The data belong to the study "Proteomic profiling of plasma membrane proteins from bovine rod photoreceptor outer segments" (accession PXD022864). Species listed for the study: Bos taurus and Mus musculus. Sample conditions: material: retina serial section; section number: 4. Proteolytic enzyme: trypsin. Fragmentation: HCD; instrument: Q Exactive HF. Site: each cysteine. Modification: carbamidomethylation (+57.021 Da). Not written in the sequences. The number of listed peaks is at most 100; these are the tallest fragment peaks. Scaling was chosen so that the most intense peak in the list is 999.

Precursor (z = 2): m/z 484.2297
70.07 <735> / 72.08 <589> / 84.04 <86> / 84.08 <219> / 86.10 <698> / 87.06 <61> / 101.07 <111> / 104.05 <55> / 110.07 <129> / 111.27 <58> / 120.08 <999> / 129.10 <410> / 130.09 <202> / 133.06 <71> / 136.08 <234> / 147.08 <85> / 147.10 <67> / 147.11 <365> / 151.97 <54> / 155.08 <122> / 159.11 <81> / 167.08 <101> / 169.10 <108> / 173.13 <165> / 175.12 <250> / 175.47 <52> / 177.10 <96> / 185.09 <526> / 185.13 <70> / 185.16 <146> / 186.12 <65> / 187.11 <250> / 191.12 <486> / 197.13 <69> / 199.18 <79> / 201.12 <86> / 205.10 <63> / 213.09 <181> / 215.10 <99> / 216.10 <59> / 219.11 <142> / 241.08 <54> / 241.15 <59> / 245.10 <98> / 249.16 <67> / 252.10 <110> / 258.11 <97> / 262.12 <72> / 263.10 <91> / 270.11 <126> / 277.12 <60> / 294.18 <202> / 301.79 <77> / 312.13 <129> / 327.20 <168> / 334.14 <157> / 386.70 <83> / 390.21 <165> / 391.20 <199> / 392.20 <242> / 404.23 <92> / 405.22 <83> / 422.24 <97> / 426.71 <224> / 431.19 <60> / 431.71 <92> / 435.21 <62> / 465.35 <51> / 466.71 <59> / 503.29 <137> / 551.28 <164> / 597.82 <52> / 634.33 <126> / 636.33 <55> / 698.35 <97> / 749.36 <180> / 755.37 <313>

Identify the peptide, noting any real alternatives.
#1 DPGFEQFK | 99%

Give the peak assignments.
| m/z | ion |
|---|---|
| 70.07 | Imm-P |
| 84.04 | Imm-E-H2O |
| 84.08 | Imm-K-NH3 |
| 101.07 | Imm-Q |
| 120.08 | Imm-F |
| 129.10 | y1-H2O |
| 130.09 | y1-NH3 |
| 147.11 | y1 |
| 185.09 | a2 |
| 213.09 | b2 |
| 252.10 | b3-H2O |
| 270.11 | b3 |
| 294.18 | y2 |
| 334.14 | int(GFE) |
| 404.23 | y3-H2O |
| 405.22 | y3-NH3 |
| 422.24 | y3 |
| 426.71 | y7^2+ |
| 431.19 | int(PGFE) |
| 551.28 | y4 |
| 698.35 | y5 |
| 755.37 | y6 |

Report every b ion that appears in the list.
b2 and b3.

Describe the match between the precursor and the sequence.
Calculated m/z 484.2296 implies an error of +0.2 ppm.

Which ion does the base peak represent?
The ion observed at m/z 120.08 is Imm-F. It represents the immonium ion of phenylalanine.